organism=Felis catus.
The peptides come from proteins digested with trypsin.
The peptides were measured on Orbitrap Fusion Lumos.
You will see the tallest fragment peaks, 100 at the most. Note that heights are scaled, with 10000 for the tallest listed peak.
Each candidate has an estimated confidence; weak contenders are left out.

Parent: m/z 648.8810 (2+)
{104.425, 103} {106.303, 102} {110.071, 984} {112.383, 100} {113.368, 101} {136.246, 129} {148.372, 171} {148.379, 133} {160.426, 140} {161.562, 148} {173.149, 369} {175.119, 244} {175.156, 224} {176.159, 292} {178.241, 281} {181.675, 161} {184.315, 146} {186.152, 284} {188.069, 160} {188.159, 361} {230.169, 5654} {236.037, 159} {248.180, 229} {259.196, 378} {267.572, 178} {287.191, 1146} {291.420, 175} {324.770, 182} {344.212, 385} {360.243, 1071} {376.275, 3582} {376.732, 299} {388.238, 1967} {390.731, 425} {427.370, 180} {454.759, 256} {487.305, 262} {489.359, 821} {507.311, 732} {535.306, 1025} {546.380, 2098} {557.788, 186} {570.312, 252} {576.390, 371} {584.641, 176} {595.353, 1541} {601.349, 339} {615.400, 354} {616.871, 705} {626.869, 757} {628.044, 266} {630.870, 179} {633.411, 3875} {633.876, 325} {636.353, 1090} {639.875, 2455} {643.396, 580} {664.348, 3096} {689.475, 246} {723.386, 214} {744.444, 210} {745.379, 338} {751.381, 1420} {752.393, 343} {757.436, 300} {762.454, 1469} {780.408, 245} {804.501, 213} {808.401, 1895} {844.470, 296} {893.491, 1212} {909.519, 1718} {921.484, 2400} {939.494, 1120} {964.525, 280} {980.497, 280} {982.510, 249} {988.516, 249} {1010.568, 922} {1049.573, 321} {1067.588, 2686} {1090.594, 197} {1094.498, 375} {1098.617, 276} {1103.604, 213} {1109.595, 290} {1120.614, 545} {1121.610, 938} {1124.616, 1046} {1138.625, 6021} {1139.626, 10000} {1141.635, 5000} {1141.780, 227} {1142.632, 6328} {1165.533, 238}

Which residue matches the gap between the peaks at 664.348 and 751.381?
It works out to 87.033, which fits serine (S) (residue mass 87.032).

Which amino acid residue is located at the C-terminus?
K, lysine.

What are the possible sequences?
(+229.16)-GTFESGLK(+229.16)
ID confidence: 0.99
Close rivals: none

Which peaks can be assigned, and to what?
230.169 -> tag ion | 259.196 -> a1 | 287.191 -> b1 | 360.243 -> a2 | 376.275 -> y1 | 388.238 -> b2 | 489.359 -> y2 | 507.311 -> a3 | 535.306 -> b3 | 546.380 -> y3 | 615.400 -> y4-18 | 633.411 -> y4 | 636.353 -> a4 | 639.875 -> precursor-18^2 | 664.348 -> b4 | 723.386 -> a5 | 744.444 -> y5-18 | 751.381 -> b5 | 762.454 -> y5 | 780.408 -> a6 | 808.401 -> b6 | 893.491 -> a7 | 909.519 -> y6 | 921.484 -> b7 | 1010.568 -> y7